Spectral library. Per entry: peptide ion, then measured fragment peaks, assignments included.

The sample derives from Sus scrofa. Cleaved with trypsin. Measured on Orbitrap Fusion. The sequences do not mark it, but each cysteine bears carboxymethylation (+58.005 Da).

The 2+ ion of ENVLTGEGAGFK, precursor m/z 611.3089
122.695[19] / 126.923[20] / 129.103[49] "y_1-H2O+" / 129.592[20] / 136.076[20] / 143.308[22] / 147.113[30] "y_1+" / 159.012[21] / 173.129[253] / 173.493[1000]
173.515[44] / 175.120[33] / 185.165[66] / 201.125[81] / 226.084[78] "b_2-H2O+" / 244.094[117] "b_2+" / 280.131[37] / 297.156[66] / 316.789[35] / 325.153[68] "b_3-H2O+"
343.162[49] "b_3+" / 355.072[42] / 362.598[33] / 469.746[32] / 479.263[36] "y_5+" / 479.881[37] / 479.966[29] / 552.236[61] / 552.751[44] / 558.241[50]
567.246[41] / 567.747[54] / 586.812[30] / 589.261[65] / 597.152[34] / 602.302[34] "precursor-H2O++" / 650.349[41] / 665.332[128] "y_7+" / 766.380[243] "y_8+" / 879.464[210] "y_9+"
893.443[102] / 978.534[49] "y_10+" / 1022.485[236]
Conf.: 0.99

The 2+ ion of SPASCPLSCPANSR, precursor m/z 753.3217
157.097[84] "a_2+" / 169.097[18] "PA internal" / 173.450[15] / 173.471[175] / 173.505[26] / 175.119[20] "y_1+" / 183.149[12] "PL-CO internal" / 185.092[97] "b_2+" / 211.144[12] "PL internal" / 238.119[81] "b_3-H2O+"
256.129[156] "b_3+" / 256.159[13] / 262.151[14] "y_2+" / 298.140[14] / 315.166[17] "a_4+" / 325.152[88] "b_4-H2O+" / 328.097[12] / 343.162[94] "b_4+" / 394.172[31] / 399.134[18]
412.182[20] / 415.131[16] / 417.143[20] "PASC internal" / 451.129[13] / 458.172[27] / 468.156[17] / 476.182[54] "a_5+" / 486.166[160] "b_5-H2O+" / 501.739[102] "y_9++" / 504.178[111] "b_5+"
544.286[161] "y_5+" / 582.244[43] "y_10++" / 609.292[15] / 609.793[21] / 644.800[12] / 653.302[20] / 666.786[29] / 675.314[16] / 688.795[28] / 696.307[12] "b_7-H2O+"
697.625[13] / 698.301[13] / 700.824[13] / 701.299[22] "y_13-NH3++" / 704.354[22] / 705.300[118] "y_6+" / 709.807[82] "y_13++" / 710.311[86] "y_13++ isotope" / 714.314[32] "b_7+" / 721.818[15]
730.828[61] / 735.307[16] / 743.840[20] / 744.326[86] / 792.332[220] "y_7+" / 801.365[14] / 905.417[70] "y_8+" / 962.354[15] "b_9+" / 984.464[15] "y_9-H2O+" / 985.450[30] "y_9-NH3+"
1002.469[1000] "y_9+" / 1163.483[226] "y_10+" / 1250.516[247] "y_11+" / 1321.553[124] "y_12+"
Conf.: 0.99

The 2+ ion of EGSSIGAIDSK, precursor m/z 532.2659
102.055[22] "a_1+" / 127.123[15] / 129.066[17] "GA internal" / 129.102[40] "y_1-H2O+" / 130.086[13] "y_1-NH3+" / 141.066[20] / 147.076[15] / 147.113[32] "y_1+" / 155.118[38] / 157.061[11]
159.076[33] "a_2+" / 169.061[61] "b_2-H2O+" / 173.128[28] "SI-CO internal" / 173.497[34] / 175.119[12] / 187.072[33] "b_2+" / 201.123[15] "SI internal" / 216.134[22] "y_2-H2O+" / 228.098[15] / 234.145[191] "y_2+"
256.093[53] "b_3-H2O+" / 270.146[12] / 274.103[17] "b_3+" / 297.120[63] / 307.104[96] / 315.130[62] / 325.115[153] / 331.124[11] / 331.163[13] "y_3-H2O+" / 343.125[120] "b_4-H2O+"
349.173[141] "y_3+" / 352.202[18] "y_7++" / 357.178[18] "GAID internal" / 361.135[16] "b_4+" / 392.194[44] / 410.204[120] / 420.189[18] / 421.225[12] / 428.215[86] / 429.213[17]
438.200[79] / 444.210[25] / 446.225[20] / 456.210[32] "b_5-H2O+" / 462.256[112] "y_4+" / 470.260[11] / 477.207[11] / 495.220[21] / 502.219[11] / 513.231[42] "b_6-H2O+"
514.247[13] / 534.296[17] / 566.258[13] / 572.306[29] "y_6-H2O+" / 584.269[25] "b_7-H2O+" / 590.315[1000] "y_6+" / 616.810[31] / 652.330[18] / 667.721[13] / 703.399[167] "y_7+"
790.431[91] "y_8+" / 877.462[57] "y_9+" / 910.466[11] / 934.480[23] "y_10+"
Conf.: 0.99